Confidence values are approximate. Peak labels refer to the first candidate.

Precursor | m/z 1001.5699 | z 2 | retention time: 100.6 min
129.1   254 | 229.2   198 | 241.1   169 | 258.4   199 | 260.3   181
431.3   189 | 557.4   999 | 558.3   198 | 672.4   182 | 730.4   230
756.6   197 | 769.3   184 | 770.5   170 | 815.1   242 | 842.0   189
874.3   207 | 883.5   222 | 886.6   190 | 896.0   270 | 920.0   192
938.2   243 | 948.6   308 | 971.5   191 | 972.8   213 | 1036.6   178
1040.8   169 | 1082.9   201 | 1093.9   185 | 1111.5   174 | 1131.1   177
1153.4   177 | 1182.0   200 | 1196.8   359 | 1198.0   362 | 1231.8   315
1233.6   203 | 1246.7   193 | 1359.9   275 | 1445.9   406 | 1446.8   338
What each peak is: {"y2": 260.3, "y5": 557.4, "y6": 672.4, "y11": 1231.8, "y12": 1359.9, "b4": 431.3, "b8": 886.6, "b13": 1445.9, "y1-H2O": 129.1, "b11-H2O": 1182.0, "y5 M+1": 558.3, "b13 M+1": 1446.8}
Top hit: LFGLLVKDIEAMDPSILK - 0.99
Molecular formula: C93H156N20O26S
Intensity explained: 38%
Protein: Vesicle-fusing ATPase (Nsf, P46460)
Order not fixed by the main ion series: L1-L4, L5-V6, I9-M12, P14-I16, L17-K18

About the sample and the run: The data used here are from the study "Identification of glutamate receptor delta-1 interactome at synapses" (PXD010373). Sample: Mus musculus. The sample: strain: Swiss; material: brain synaptic membrane fraction; time: postnatal day 15; extract: immunoprecipitation, on-bead tryptic digest. Digestion: trypsin. MS instrument: Orbitrap Fusion Lumos | fragmentation: HCD. Expect fragment mass errors of up to 0.5 m/z.